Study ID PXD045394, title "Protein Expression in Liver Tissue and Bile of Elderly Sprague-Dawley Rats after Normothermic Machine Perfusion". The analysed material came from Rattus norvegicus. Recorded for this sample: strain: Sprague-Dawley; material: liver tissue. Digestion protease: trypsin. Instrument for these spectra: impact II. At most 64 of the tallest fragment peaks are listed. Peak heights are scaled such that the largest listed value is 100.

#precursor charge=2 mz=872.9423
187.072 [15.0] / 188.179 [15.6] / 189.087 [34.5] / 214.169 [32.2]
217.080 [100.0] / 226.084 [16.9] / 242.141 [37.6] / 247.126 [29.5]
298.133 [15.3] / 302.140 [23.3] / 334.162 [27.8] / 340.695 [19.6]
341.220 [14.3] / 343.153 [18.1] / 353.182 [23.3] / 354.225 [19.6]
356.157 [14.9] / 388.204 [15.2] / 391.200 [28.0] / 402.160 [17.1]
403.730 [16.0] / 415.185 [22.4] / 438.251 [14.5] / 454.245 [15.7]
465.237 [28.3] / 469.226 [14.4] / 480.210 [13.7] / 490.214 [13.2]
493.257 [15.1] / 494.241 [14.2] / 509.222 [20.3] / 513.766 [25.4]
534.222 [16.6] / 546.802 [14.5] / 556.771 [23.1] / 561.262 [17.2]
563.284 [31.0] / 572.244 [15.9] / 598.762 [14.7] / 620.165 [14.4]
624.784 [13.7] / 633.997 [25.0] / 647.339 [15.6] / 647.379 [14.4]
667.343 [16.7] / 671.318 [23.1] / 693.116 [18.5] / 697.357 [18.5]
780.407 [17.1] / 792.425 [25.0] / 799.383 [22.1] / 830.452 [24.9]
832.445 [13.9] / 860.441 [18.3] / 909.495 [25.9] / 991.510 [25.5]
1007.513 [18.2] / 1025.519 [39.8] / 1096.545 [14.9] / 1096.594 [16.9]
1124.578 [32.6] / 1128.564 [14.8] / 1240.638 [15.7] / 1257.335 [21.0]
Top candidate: LNQHGIQFSVISSSEV (confidence 0.90)
Monoisotopic mass: 1743.8792 Da | Mass error: -5.2 ppm | Explained intensity: 15% | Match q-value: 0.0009 | Source protein: Saccharopine dehydrogenase-like oxidoreductase (Sccpdh, Q6AY30) | Species: Rattus norvegicus
Peak identities:
m/z 247.13: y2
m/z 334.16: y3
m/z 493.26: b4
m/z 1025.52: b9
m/z 1124.58: b10
m/z 490.21: y5-H2O
m/z 1007.51: b9-H2O
m/z 697.36: b13-H2O²⁺
m/z 1096.59: a10